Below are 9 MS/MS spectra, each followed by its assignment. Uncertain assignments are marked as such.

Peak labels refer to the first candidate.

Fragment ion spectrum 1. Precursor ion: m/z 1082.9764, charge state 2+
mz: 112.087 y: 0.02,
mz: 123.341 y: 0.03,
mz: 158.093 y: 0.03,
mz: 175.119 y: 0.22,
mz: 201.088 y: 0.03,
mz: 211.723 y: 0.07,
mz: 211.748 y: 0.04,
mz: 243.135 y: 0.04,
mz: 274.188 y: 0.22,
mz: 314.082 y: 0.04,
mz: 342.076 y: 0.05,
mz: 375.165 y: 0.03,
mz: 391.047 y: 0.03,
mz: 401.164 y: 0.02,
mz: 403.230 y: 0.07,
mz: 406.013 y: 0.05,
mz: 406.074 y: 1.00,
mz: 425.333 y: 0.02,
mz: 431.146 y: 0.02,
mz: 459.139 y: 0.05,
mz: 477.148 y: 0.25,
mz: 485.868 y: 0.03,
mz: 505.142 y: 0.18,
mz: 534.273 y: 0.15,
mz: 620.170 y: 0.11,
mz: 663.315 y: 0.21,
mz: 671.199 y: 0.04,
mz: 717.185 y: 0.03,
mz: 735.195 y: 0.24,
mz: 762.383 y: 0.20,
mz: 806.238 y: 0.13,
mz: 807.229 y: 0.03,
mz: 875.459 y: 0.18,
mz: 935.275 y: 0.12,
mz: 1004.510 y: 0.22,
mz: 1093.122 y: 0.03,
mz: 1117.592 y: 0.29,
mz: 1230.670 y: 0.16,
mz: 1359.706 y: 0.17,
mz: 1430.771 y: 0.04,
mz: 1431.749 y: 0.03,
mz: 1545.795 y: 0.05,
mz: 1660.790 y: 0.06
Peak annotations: y(1) +R (175.119); y(2) +V (274.188); y(3) +E (403.230); y(4) +M (534.273); y(5) +E (663.315); y(6) +V (762.383); y(7) +L (875.459); y(8) +E (1004.510); y(9) +L (1117.592); y(10) +L (1230.670); y(11) +E (1359.706); y(12) +A (1430.771); y(13) +D (1545.795); b(3) +C(pyrocam)DM(ox) (406.074); b(4) +V (505.142); b(5) +D (620.170); b(6) +D (735.195); b(7) +A (806.238); b(8) +E (935.275); y(1)-NH3 (158.093); b(3)-CH4SO (342.076); b(6)-CH4SO (671.199); b(6)-H2O (717.185); a(4) (477.148); int AE (201.088); int EL (243.135); int VDDA (401.164); imm(R-NH3) (112.087)
Potential peptides: {"C(pyrocam)DM(ox)VDDAELLELVEMEVR": 0.75}

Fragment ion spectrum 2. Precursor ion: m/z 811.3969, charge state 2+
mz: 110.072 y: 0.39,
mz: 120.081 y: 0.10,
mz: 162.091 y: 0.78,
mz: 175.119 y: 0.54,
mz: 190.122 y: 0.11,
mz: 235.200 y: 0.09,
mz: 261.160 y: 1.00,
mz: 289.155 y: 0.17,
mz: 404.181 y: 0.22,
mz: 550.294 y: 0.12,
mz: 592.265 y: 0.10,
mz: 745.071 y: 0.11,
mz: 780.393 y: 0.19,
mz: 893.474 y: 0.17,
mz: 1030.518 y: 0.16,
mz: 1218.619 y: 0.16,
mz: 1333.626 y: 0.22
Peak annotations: y(1) +R (175.119); y(4) +LFD (550.294); y(6) +TE (780.393); y(7) +L (893.474); y(8) +H (1030.518); y(10) +TS (1218.619); y(11) +D (1333.626); b(2) +(+26)-VY (289.155); b(3) +D (404.181); b(5) +TS (592.265); a(2) (261.160); imm(H) (110.072); imm(F) (120.081)
Potential peptides: {"(+26)-VYDTSHLTELFDR": 0.80}

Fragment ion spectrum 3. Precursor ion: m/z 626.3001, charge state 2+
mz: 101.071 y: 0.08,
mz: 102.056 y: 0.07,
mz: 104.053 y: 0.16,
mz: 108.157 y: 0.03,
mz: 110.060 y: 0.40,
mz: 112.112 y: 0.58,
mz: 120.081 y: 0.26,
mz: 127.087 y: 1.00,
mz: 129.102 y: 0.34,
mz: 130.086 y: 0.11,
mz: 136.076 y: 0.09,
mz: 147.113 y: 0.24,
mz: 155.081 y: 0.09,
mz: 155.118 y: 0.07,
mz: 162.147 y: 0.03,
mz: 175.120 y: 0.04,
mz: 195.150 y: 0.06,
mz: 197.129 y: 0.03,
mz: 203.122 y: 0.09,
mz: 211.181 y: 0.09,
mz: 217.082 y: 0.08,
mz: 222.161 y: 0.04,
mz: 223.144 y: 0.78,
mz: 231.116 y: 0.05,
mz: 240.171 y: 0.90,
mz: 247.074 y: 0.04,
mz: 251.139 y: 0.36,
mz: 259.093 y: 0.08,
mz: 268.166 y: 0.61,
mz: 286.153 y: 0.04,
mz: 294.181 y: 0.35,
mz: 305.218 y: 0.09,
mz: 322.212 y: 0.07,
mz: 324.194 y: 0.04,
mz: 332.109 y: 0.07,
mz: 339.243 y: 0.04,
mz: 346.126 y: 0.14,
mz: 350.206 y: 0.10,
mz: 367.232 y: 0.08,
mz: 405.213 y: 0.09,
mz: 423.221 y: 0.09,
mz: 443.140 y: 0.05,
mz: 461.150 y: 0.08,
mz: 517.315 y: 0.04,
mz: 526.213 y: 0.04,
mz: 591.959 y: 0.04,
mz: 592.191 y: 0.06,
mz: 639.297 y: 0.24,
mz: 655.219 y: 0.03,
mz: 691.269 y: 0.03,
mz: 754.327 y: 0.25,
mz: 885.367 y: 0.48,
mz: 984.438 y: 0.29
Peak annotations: y(1) +K (147.113); y(2) +F (294.181); y(3) +E (423.221); y(5) +SE (639.297); y(6) +D (754.327); y(7) +M (885.367); y(8) +V (984.438); b(1) +(+26)-Q (155.081); b(2) +L (268.166); b(3) +V (367.232); y(1)-H2O (129.102); y(1)-NH3 (130.086); y(3)-H2O (405.213); b(2)-NH3 (251.139); b(3)-NH3 (350.206); a(1) (127.087); a(2) (240.171); a(3) (339.243); int VM-CO (203.122); int SE (217.082); int VM (231.116); int MD (247.074); int EE (259.093); int DSE (332.109); int SEE (346.126); int DSEE (461.150); imm(Q) (101.071); imm(E) (102.056); imm(M) (104.053); imm(F) (120.081)
Potential peptides: {"(+26)-QLVMDSEEFK": 0.80}

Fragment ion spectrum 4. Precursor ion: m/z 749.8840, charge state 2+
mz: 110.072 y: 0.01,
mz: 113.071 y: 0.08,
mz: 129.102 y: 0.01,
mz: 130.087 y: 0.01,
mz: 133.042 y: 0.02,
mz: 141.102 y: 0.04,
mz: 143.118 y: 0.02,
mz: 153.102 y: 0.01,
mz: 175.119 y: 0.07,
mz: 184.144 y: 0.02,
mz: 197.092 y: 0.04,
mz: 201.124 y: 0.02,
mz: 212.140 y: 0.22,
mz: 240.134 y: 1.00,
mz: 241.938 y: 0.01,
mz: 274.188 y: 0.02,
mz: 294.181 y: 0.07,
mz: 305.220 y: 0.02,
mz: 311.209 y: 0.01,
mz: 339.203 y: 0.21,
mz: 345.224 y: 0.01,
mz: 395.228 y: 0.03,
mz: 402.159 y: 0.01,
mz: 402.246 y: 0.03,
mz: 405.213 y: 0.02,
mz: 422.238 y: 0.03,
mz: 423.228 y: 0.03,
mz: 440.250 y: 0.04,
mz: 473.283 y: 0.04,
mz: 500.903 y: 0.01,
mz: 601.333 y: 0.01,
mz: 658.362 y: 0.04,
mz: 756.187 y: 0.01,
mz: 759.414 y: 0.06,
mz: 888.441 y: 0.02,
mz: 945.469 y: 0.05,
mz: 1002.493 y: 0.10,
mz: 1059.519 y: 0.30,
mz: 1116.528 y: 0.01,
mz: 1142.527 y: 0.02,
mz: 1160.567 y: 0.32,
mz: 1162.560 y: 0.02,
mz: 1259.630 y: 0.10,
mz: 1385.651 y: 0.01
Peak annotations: y(1) +R (175.119); y(2) +V (274.188); y(3) +A (345.224); y(4) +G (402.246); y(5) +A (473.283); y(7) +GQ (658.362); y(8) +T (759.414); y(10) +GE (945.469); y(11) +G (1002.493); y(12) +G (1059.519); y(13) +T (1160.567); y(14) +V (1259.630); b(2) +(+26)-VN (240.134); b(3) +V (339.203); b(4) +T (440.250); b(4)-H2O (422.238); b(4)-NH3 (423.228); a(2) (212.140); a(3) (311.209); int VT (201.124)
Potential peptides: {"(+26)-VNVTGGGETGQAGAVR": 0.85}
Modified residues: an acetaldehyde adduct on the N-terminus; Monoisotopic mass: 1497.7536 Da; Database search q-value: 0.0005; Protein match: Small ribosomal subunit protein uS9 (rpsI, Q0KED8); Protein positions: 65-80; Residues the ladder does not order: V1-N2, G7-E8, G10-Q11

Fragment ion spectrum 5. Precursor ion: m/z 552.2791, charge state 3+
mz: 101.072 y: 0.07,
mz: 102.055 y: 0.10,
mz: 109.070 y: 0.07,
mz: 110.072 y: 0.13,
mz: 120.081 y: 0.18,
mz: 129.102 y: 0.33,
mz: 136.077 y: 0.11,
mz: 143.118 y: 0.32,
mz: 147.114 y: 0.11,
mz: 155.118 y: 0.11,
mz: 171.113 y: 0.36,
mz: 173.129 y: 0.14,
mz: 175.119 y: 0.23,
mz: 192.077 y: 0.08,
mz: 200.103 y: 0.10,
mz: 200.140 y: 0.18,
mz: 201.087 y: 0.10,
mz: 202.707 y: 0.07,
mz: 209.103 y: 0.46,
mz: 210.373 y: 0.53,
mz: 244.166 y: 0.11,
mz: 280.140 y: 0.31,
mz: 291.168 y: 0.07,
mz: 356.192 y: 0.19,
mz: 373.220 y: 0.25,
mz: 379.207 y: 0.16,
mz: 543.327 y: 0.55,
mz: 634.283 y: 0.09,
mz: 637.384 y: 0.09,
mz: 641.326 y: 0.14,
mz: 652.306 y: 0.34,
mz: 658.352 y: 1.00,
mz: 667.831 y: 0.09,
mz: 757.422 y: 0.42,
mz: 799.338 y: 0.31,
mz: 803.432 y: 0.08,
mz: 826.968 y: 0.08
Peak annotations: y(1) +R (175.119); y(3) +PT (373.220); y(5) +GL (543.327); y(6) +N(deam) (658.352); y(7) +V (757.422); b(2) +AH (209.103); b(3) +A (280.140); b(4) +V (379.207); b(7) +GTD (652.306); b(8) +M(ox) (799.338); y(3)-NH3 (356.192); y(6)-NH3 (641.326); int AV-CO (143.118); int AV (171.113); imm(H) (110.072)
Potential peptides: {"AHAVGTDM(ox)VVN(deam)GLPTR": 0.90}
Modified residues: oxidation on M8 and deamidation on N11; Monoisotopic mass: 1653.8145 Da; Residues the ladder does not order: A1-H2, G5-D7, G12-L13, P14-T15

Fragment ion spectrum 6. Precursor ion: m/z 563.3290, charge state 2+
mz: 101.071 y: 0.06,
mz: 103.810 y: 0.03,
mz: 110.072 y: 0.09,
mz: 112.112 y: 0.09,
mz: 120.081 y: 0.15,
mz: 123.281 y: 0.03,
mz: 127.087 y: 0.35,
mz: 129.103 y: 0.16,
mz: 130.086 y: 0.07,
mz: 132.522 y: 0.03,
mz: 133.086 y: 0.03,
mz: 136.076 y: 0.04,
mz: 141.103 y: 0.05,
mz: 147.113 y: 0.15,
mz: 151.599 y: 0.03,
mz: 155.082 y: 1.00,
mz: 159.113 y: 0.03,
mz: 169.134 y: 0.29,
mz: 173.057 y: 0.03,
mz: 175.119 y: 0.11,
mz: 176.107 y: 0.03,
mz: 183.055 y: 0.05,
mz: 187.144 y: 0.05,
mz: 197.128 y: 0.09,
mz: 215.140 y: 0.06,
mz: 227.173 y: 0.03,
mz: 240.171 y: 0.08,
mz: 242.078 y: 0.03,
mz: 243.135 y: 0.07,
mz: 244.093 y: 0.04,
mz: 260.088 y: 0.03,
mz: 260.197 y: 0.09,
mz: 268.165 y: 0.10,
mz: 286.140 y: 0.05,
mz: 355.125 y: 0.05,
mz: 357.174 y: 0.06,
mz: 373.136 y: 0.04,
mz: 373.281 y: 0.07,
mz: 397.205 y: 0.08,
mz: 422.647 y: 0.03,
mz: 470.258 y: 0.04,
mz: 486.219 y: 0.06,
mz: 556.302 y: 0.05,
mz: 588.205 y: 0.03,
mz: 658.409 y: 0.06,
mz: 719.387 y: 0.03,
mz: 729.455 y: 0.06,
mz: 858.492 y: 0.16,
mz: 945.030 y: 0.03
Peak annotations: y(1) +K (147.113); y(2) +L (260.197); y(3) +I (373.281); y(6) +GDI (658.409); y(7) +A (729.455); y(8) +E (858.492); b(2) +(+26)-AG (155.082); b(3) +I (268.165); b(4) +E (397.205); y(1)-H2O (129.103); y(1)-NH3 (130.086); a(2) (127.087); a(3) (240.171); int GD (173.057); int IE-CO (215.140); int II (227.173); int IE (243.135); int AGD (244.093); int GDI (286.140); int AGDI (357.174); int EAGD (373.136)
Potential peptides: {"(+26)-AGIEAGDIILK": 0.85}
Modified residues: an acetaldehyde adduct on the N-terminus; Monoisotopic mass: 1124.6441 Da; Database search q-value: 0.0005; Protein match: Probable periplasmic serine endoprotease DegP-like (H16_A2560, Q0K8M8); Protein positions: 320-330; Residues the ladder does not order: A1-G2, G6-I8

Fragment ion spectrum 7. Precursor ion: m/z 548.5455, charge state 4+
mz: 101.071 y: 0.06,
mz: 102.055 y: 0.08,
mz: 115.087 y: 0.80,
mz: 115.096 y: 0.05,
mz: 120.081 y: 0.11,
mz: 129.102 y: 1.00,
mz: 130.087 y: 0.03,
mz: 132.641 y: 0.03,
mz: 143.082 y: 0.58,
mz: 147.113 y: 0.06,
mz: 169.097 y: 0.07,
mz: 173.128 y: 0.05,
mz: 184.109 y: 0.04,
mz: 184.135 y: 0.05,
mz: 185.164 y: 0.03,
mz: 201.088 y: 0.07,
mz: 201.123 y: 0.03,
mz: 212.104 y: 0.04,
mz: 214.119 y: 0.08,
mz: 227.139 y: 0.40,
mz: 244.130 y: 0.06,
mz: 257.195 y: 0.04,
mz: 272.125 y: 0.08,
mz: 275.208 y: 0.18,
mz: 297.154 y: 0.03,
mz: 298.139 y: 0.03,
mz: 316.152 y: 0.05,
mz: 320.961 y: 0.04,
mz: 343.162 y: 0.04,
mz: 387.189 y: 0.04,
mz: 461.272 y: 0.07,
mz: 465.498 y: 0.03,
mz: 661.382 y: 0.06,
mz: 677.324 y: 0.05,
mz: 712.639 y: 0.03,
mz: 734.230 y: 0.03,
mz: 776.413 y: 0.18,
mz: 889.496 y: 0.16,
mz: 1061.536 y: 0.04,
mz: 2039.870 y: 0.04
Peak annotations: y(1) +K (147.113); y(2) +K (275.208); y(4) +AD (461.272); y(6) +SI (661.382); y(7) +D (776.413); y(8) +I (889.496); b(2) +AA (143.082); b(3) +A (214.119); y(1)-H2O (129.102); y(1)-NH3 (130.087); y(2)-H2O (257.195); a(2) (115.087); int SI-CO (173.128); int AE (201.088); int SI (201.123); int KN(deam) (244.130); int AAE (272.125); int IDS-H2O (298.139); int IDS (316.152); int AAAE (343.162); int DSIA (387.189); imm(Q) (101.071); imm(E) (102.055); imm(F) (120.081)
Potential peptides: {"AAAAEIFKN(deam)SQAVIDSIADKK": 0.70, "AAAAEIFKNSQ(deam)AVIDSIADKK": 0.20}
Protein match: Small ribosomal subunit protein bS20 (rpsT, Q0K781); Protein positions: 45-65

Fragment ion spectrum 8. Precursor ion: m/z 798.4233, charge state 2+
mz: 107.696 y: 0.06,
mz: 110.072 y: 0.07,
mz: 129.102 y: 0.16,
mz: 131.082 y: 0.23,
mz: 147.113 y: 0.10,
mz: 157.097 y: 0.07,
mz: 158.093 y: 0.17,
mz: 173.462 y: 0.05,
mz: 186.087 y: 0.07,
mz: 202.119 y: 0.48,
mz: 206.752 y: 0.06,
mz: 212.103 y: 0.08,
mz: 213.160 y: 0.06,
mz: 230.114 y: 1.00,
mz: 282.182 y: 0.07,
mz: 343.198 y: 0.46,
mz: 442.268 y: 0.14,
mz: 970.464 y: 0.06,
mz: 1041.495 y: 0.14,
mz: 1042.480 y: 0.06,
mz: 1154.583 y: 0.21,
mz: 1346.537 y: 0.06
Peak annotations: y(1) +K (147.113); y(8) (970.464); y(9) +A (1041.495); y(10) +I (1154.583); b(2) +(cam)-TA (230.114); b(3) +L (343.198); b(4) +V (442.268); y(1)-H2O (129.102); b(2)-H2O (212.103); a(1) (131.082); a(2) (202.119); int LV (213.160); imm(H) (110.072)
Potential peptides: {"(cam)-TALVIAEHDNQSIK": 0.40}

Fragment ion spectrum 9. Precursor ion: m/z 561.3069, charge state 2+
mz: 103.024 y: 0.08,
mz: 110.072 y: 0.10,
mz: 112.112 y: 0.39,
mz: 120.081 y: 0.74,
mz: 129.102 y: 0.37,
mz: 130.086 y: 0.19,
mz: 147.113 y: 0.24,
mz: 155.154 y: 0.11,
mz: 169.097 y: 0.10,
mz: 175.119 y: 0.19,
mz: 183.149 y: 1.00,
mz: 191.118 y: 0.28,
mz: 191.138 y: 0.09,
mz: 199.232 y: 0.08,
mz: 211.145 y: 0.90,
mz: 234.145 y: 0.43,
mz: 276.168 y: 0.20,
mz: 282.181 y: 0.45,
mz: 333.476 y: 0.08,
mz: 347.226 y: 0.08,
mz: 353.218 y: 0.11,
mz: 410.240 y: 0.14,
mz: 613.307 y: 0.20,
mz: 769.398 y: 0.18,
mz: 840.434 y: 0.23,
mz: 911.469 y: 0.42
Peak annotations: y(1) +R (175.119); y(2) +T (276.168); y(5) +AHE (613.307); y(7) +GV (769.398); y(8) +A (840.434); y(9) +A (911.469); b(2) +(+26)-LA (211.145); b(3) +A (282.181); b(4) +A (353.218); b(5) +G (410.240); a(1) (112.112); a(2) (183.149); imm(H) (110.072)
Potential peptides: {"(+26)-LAAAGVAHETR": 0.85}
Modified residues: an acetaldehyde adduct on the N-terminus; Monoisotopic mass: 1120.5989 Da; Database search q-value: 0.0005; Protein match: Universal stress protein (H16_A3519, Q0K5Z3); Protein positions: 79-89; Residues the ladder does not order: L1-A2, A7-E9

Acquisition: Taxonomy: Cupriavidus necator H16. Enzyme: trypsin. MS instrument: Q Exactive HF. Fragments with a clear isotope pattern were recalculated as singly charged ions.